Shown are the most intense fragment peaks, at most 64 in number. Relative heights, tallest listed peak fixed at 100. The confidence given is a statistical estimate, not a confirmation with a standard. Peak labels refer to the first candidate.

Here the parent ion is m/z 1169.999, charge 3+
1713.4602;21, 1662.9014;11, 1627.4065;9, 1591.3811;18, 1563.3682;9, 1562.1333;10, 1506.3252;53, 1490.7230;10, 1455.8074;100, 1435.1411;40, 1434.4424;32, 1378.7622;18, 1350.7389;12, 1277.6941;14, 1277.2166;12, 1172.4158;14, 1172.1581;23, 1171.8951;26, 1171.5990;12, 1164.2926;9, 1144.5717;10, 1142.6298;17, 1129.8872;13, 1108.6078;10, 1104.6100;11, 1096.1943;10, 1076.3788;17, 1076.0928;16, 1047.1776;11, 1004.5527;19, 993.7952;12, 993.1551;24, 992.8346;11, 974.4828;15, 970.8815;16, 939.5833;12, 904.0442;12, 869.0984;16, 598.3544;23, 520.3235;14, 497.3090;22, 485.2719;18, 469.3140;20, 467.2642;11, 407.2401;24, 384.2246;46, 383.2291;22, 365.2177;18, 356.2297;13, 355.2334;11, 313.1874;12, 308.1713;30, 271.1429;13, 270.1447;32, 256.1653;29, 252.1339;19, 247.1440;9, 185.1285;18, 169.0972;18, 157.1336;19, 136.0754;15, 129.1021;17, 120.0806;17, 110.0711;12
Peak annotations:
m/z 120.0806: F immonium
m/z 129.1021: y1-18
m/z 157.1336: a2
m/z 185.1285: b2
m/z 256.1653: b3
m/z 313.1874: IAAG internal
m/z 355.2334: IQL internal
m/z 356.2297: a5
m/z 384.2246: b5
m/z 469.3140: a6
m/z 497.3090: b6
m/z 598.3544: b7
m/z 904.0442: y16^2
m/z 939.5833: y8
m/z 1108.6078: y31^3
m/z 1277.2166: y23^2
m/z 1350.7389: y24^2
m/z 1455.8074: y26^2
m/z 1506.3252: y27^2
m/z 1591.3811: y29^2
Candidates, best first:
- AIAAGITPIFCIGETKDERLGGILEPVLEIQLK [likely]
- AIAAGITPIFCIGETKDERLGGILEPVLEIQIK [unlikely]
Leucine and isoleucine cannot be told apart here.
Measured neutral mass: 3506.975 Da

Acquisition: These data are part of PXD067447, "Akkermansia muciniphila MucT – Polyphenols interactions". The sample under study is from Akkermansia muciniphila ATCC BAA-835. The sample: strain: MucT (ATCC BAA-835); material: cells; medium: basal medium; treatment: vehicle control; time: 21 h. The digestion used trypsin. Instrument = Orbitrap Exploris 480; fragmentation = HCD.